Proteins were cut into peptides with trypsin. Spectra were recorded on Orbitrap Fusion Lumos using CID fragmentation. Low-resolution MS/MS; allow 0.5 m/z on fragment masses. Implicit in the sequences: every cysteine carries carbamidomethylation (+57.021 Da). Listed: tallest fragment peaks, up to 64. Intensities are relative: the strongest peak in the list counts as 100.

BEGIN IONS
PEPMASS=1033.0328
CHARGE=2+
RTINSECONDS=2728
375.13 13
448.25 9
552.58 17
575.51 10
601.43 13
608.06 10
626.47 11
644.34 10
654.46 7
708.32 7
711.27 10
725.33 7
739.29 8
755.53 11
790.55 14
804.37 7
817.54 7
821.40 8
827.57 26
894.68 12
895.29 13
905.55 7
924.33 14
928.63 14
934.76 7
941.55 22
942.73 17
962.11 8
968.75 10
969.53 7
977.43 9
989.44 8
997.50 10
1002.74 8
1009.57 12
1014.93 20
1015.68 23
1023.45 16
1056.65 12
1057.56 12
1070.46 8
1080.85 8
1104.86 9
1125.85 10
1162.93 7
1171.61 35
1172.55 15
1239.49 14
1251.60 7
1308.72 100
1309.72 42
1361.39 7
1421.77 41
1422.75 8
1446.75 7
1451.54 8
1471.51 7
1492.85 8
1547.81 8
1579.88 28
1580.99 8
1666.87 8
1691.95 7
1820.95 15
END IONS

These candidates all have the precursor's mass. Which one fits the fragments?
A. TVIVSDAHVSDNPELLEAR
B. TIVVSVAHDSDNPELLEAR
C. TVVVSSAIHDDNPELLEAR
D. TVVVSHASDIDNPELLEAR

Answer: C, TVVVSSAIHDDNPELLEAR. Matched b and y ion counts: 6 for A, 6 for B, 18 for C and 10 for D.

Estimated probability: 0.99
Ion assignments: 375.13 y3 +EAR, 601.43 y5 +LL, 827.57 y7 +PE, 941.55 y8 +N, 1056.65 y9 +D, 1171.61 y10 +D, 1308.72 y11 +H, 1421.77 y12 +I, 1492.85 y13 +A, 1579.88 y14 +S, 790.55 y14^2+, 1666.87 y15 +S, 644.34 b7, 894.68 b9 +IH, 1009.57 b10 +D, 626.47 b7-H2O, 1446.75 b14-H2O, 942.73 y8 M+1, 1172.55 y10 M+1, 1309.72 y11 M+1, 1422.75 y12 M+1, 1580.99 y14 M+1